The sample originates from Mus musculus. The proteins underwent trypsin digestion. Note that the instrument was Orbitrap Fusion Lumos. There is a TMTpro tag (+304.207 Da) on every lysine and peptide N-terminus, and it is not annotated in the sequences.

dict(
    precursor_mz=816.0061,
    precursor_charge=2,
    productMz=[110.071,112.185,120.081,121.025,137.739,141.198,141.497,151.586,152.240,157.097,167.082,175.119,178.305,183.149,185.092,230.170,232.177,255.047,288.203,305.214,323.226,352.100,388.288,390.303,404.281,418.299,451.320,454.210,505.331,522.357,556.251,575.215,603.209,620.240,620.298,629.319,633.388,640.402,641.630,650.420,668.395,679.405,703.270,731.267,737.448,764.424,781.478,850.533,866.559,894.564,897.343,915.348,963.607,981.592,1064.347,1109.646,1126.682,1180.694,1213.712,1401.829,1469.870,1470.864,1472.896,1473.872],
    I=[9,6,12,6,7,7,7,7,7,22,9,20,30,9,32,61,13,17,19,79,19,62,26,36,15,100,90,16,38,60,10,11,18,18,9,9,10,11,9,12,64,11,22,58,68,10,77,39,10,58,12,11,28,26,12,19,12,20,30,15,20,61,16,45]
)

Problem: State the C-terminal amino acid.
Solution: It is lysine (K).

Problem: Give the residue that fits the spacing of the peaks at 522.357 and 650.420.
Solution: The distance between the peaks is 128.063, which fits the residue mass of glutamine (Q), 128.059.

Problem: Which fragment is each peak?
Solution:
- y1, 451.320
- y2, 522.357
- y3, 650.420
- y4, 737.448
- y5, 850.533
- y6, 963.607
- y7, 1126.682
- y8, 1213.712
- b1, 418.299
- b2, 505.331
- b3, 668.395
- b4, 781.478
- b5, 894.564
- b6, 981.592
- b7, 1109.646
- b8, 1180.694
- y3-NH3, 633.388
- a1, 390.303
- a3, 640.402
- whole tag, 305.214

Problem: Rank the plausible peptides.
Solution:
* ISYLLSQAK, probability 0.99

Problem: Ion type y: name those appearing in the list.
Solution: y1, y2, y3, y4, y5, y6, y7 and y8.

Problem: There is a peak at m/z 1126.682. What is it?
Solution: m/z 1126.682 = y7; the last 7 residues (YLLSQAK), charge 1+.

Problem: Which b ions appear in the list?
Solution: b1, b2, b3, b4, b5, b6, b7 and b8.

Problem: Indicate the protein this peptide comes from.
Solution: Interferon-activable protein 203 (Ifi203, O35368), residues 303 to 311.